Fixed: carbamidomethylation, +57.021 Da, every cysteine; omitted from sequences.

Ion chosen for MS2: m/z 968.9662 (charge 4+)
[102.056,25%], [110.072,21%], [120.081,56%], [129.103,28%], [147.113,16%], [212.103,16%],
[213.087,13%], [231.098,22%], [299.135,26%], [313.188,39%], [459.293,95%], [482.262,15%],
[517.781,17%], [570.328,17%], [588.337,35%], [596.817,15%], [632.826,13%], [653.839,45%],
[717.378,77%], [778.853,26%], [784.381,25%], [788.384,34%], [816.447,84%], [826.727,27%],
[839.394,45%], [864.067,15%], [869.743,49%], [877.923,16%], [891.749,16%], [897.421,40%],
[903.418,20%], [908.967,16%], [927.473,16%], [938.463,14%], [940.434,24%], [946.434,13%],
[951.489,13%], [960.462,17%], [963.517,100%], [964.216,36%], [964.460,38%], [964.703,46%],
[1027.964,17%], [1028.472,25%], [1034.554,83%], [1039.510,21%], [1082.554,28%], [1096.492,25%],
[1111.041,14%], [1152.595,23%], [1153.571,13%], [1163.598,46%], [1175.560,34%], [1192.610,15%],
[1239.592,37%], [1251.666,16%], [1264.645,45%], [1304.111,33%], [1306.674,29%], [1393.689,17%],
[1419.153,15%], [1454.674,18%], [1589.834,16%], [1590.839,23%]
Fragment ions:
147.113	y1 +K
459.293	y4 +PSK
588.337	y5 +E
717.378	y6 +E
816.447	y7 +V
963.517	y8 +F
482.262	y8(2+)
1034.554	y9 +A
517.781	y9(2+)
1163.598	y10 +E
1264.645	y11 +T
632.826	y11(2+)
1393.689	y12 +E
1027.964	y18(2+)
1096.492	y19(2+) +H
1239.592	y32(3+)
938.463	b16(2+)
129.103	y1-18
570.328	y5-18
964.460	p-18(4+)
964.703	p-17(4+)
212.103	int. NP
213.087	int. ET-18
231.098	int. ET
313.188	int. PSK
102.056	Imm-E
110.072	Imm-H
120.081	Imm-F
1028.472	y18(2+) M+1
Hits:
* [Acetyl]-NGSFWRPPPLNPYLHGMSEEQETEAFVEEPSKK, 90%
Modifications: acetylation on the N-terminus | Molecular formula: C174H254N44O55S | Calculated mass: 3871.8152 Da | Mass error: +5.3 ppm | Bonds covered: 14 of 32 | From protein: U2 snRNP-associated SURP motif-containing protein (U2SURP, O15042) | Position in protein: 499-531 | Protein's organism: Homo sapiens | Measured neutral mass: 3871.836 Da

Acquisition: This one is from Homo sapiens. Conditions of this sample: material: bladder tissue; method: LC-MS/MS, Q Exactive HF. Protease: trypsin. Fragmentation | HCD.